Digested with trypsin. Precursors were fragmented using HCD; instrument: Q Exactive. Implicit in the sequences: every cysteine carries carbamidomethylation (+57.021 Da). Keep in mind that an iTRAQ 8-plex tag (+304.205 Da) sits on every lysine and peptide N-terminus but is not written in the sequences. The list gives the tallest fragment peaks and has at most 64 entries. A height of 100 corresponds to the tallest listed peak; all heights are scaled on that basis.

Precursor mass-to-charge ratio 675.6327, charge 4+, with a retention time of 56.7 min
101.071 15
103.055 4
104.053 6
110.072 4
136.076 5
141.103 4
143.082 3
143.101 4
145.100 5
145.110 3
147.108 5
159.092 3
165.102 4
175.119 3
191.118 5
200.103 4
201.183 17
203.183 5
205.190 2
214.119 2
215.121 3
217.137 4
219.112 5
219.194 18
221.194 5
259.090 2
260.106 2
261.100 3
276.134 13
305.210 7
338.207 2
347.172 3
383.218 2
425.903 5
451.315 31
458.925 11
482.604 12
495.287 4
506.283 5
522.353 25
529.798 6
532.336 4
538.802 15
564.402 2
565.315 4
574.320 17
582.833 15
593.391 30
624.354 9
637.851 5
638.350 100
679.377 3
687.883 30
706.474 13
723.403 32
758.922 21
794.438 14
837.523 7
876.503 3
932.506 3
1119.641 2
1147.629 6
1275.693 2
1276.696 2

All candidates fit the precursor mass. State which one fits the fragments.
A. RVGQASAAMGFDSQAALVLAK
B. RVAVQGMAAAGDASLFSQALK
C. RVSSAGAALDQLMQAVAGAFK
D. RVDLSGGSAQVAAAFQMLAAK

The answer is D, RVDLSGGSAQVAAAFQMLAAK. Matched fragment ions of the b and y series: 2 for A, 2 for B, 1 for C and 15 for D.

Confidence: 99%
Explained peaks: 638.35 (b10 2+); 723.40 (b12 2+); 451.32 (y1); 593.39 (y3); 687.88 (b11 2+); 522.35 (y2); 758.92 (b13 2+); 574.32 (b9 2+); 101.07 (imm. Q); 538.80 (b8 2+); 794.44 (b14 2+); 706.47 (y4); 276.13 (internal FQ); 305.21 (cleaved tag); 529.80 (b8-H2O 2+); 104.05 (imm. M); 1147.63 (b9); 191.12 (internal AF-CO); 219.11 (internal AF); 565.32 (b9-H2O 2+); 495.29 (b7 2+); 200.10 (internal AQ); 679.38 (b11-NH3 2+); 347.17 (internal AFQ); 143.08 (internal AA); 1119.64 (a9); 260.11 (internal QM); 1276.70 (b10 isotope); 1275.69 (b10); 338.21 (b3 2+); 214.12 (internal AAA)